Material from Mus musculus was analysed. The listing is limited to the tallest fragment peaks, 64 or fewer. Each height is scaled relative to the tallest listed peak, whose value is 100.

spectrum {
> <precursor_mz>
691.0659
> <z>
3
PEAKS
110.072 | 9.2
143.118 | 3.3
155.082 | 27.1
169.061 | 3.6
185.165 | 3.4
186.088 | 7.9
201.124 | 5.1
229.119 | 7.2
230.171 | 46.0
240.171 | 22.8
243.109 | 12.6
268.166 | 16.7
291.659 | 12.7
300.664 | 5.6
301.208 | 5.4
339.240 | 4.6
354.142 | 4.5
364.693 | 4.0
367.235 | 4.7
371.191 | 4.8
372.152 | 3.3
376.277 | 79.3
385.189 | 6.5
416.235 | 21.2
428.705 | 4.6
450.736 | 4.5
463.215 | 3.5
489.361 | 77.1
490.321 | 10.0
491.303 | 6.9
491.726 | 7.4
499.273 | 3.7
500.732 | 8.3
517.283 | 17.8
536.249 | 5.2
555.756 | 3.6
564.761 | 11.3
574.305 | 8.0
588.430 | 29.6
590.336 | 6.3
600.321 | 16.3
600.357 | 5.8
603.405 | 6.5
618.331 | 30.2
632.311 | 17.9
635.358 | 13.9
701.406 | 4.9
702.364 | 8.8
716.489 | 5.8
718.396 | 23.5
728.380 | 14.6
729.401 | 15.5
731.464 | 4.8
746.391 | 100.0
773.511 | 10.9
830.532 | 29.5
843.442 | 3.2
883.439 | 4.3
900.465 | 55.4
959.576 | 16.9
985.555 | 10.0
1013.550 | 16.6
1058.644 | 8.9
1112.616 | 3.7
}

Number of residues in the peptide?
Number of residues: 16.

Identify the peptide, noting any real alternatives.
1) [TMT6plex]-AN[Deamidated]TTQPGIVEGGQVLK[TMT6plex]: 99%

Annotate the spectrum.
internal PG: 155.082
internal GQ: 186.088
internal VE-CO: 201.124
internal VE: 229.119
intact tag: 230.171
internal GGQ: 243.109
internal PGI: 268.166
b1: 301.208
internal PGIV: 367.235
internal EGGQ: 372.152
y1: 376.277
b2: 416.235
y2: 489.361
b3-H2O: 499.273
b3: 517.283
y3: 588.430
a4: 590.336
b4-H2O: 600.321
b4: 618.331
y4: 716.489
a5: 718.396
b5-H2O: 728.380
b5: 746.391
y5: 773.511
y6: 830.532
b6: 843.442
b7-NH3: 883.439
b7: 900.465
y7: 959.576
a8: 985.555
b8: 1013.550
y8: 1058.644
b9: 1112.616

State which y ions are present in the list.
y1, y2, y3, y4, y5, y6, y7 and y8.

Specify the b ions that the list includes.
b1, b2, b3, b4, b5, b6, b7, b8 and b9.